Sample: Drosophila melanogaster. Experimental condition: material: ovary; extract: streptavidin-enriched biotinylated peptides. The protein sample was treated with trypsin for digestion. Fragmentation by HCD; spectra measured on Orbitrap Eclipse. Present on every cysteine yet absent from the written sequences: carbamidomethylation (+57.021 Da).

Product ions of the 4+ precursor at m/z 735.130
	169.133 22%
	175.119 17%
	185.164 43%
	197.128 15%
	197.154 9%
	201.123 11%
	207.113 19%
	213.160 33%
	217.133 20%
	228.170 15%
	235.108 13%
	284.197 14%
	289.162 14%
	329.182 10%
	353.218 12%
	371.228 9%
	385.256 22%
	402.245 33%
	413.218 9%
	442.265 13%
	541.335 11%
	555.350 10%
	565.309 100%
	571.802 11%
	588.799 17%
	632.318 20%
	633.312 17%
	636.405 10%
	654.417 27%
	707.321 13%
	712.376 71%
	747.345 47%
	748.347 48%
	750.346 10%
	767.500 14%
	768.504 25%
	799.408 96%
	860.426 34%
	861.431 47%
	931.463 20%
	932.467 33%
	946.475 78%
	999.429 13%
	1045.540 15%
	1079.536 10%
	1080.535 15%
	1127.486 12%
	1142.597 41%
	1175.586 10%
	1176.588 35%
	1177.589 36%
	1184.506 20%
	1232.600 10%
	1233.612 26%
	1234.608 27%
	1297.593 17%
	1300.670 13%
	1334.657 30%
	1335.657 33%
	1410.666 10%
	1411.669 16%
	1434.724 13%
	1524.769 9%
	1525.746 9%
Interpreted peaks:
y(1)+: 175.119
y(2)+: 289.162
y(3)+: 402.245
y(4)+: 565.309
y(5)+: 712.376
y(6)+: 799.408
y(7)+: 946.475
y(8)+: 1045.540
y(9)+: 1142.597
y(9)++: 571.802
y(11)+: 1300.670
b(2)+: 228.170
b(12)+: 1411.669
b(9)-H2O+: 1079.536
int GLI: 284.197
int GLIS: 371.228
int PPFYAM: 707.321
Proposed peptide: VKPPFYAMYEQGLISAPVFSFYLNR, 99%
Elemental formula: C142H205N31O35S
Explained intensity: 37%
Protein: Cathepsin D (cathD, Q7K485)
Protein positions: 194-218
Species: Drosophila melanogaster
Order not fixed by the main ion series: V1-K2, P3-G12, S15-A16